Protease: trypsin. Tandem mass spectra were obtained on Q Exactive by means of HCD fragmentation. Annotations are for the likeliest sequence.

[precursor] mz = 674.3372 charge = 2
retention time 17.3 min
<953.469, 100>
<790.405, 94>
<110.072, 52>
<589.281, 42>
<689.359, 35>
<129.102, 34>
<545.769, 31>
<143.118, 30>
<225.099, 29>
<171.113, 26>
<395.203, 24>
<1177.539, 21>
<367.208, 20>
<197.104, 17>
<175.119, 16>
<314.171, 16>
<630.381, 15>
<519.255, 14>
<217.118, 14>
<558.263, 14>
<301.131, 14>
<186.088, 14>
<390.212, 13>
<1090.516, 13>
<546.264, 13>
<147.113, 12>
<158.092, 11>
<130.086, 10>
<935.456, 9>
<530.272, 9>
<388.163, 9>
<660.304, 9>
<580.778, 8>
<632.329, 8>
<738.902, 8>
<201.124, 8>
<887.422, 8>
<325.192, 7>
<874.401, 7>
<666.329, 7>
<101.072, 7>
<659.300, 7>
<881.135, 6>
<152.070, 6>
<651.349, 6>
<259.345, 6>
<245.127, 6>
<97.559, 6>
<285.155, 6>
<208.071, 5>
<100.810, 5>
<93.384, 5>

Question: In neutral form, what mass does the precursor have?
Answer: With 1.00728 as the proton mass, (m/z − 1.00728) × 2 = 1346.660 Da.

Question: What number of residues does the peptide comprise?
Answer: Its length is 13 residues.

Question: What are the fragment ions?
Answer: 953.469 y(9), 790.405 y(8), 110.072 imm. H, 589.281 y(11)²⁺, 689.359 y(7), 545.769 y(10)²⁺, 143.118 a(2), 225.099 internal SH, 171.113 b(2), 395.203 b(4), 1177.539 y(11), 367.208 a(4), 197.104 internal SH-CO, 175.119 y(1), 314.171 internal IEA, 519.255 y(5), 558.263 b(5), 301.131 internal HY, 390.212 y(4), 1090.516 y(10), 158.092 y(1)-NH3, 935.456 y(9)-H2O, 530.272 a(5), 388.163 internal SHY, 580.778 y(11)-NH3²⁺, 632.329 y(6), 245.127 y(2)-NH3

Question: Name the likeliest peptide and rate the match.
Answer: {"AVSHYTGIEAGSR": "99%"}

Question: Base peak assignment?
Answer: It is y(9) at m/z 953.469: the last 9 residues (YTGIEAGSR), charge 1+.